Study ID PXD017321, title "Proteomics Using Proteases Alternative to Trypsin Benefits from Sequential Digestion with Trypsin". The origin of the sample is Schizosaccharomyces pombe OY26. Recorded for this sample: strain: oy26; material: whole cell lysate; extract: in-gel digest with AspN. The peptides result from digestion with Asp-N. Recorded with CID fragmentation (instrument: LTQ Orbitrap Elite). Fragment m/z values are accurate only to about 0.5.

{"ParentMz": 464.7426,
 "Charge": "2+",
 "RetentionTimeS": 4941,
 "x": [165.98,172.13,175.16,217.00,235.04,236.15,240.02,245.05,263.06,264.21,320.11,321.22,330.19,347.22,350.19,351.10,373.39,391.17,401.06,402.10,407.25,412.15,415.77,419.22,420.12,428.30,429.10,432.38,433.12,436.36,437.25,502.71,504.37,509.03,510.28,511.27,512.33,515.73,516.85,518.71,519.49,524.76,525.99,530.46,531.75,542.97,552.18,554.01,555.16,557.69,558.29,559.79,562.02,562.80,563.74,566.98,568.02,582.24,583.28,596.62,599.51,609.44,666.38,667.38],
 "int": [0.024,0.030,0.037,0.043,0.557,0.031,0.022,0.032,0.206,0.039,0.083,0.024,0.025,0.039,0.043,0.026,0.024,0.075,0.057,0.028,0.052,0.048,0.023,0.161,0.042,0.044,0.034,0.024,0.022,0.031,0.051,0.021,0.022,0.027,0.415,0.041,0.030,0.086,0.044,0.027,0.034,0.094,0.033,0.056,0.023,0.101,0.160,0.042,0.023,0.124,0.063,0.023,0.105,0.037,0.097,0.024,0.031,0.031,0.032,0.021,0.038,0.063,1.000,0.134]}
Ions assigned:
347.22 y3+
510.28 y4+
609.44 y5+
666.38 y6+
263.06 b2+
320.11 b3+
419.22 b4+
582.24 b5+
330.19 y3-NH3+
245.05 b2-H2O+
235.04 a2+
420.12 b4+ M+1
511.27 y4+ M+1
667.38 y6+ M+1
Best hit: DFGVYSLK (0.99)
Modifications: none; Calculated monoisotopic mass: 927.4702 Da; Error: +0.5 ppm; Intensity explained: 56%; From protein: E3 ubiquitin-protein ligase ubr11 (ubr11, O13731); Position in protein: 1066-1073; Species: Schizosaccharomyces pombe; Measured neutral mass: 927.471 Da